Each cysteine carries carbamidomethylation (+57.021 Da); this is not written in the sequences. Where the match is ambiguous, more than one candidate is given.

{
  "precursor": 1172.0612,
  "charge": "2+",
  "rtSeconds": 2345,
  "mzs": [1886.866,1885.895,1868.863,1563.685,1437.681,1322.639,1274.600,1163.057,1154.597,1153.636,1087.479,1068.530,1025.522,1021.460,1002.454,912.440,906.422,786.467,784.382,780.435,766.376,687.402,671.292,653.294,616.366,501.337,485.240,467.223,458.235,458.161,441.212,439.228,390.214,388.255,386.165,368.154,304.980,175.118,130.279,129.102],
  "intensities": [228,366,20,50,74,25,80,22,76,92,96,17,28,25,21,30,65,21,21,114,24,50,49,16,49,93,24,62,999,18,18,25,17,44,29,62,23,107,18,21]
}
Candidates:
1. RKPSVPDTASPADDSFVDPGER - low, 60%
2. anything else - low, 40%
Observed mass: 2342.108 Da
Peak assignments:
- y4, 458.235
- b18, 1885.895
- b7, 780.435
- y1, 175.118
- b14, 1437.681
- y8, 906.422
- y15, 1563.685
- y9, 1021.460
- p-18^2, 1163.057
- b18-17, 1868.863
- y4-17, 441.212

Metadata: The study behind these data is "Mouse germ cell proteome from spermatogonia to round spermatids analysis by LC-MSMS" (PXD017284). The sample was obtained from Mus musculus. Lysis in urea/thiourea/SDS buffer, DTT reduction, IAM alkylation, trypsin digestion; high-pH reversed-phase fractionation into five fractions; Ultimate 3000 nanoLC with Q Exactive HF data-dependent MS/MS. Conditions of this sample: material: male germ cells; time: round spermatids; fraction: fraction 1. Proteins were cut into peptides with trypsin. These are HCD spectra acquired on Q Exactive HF.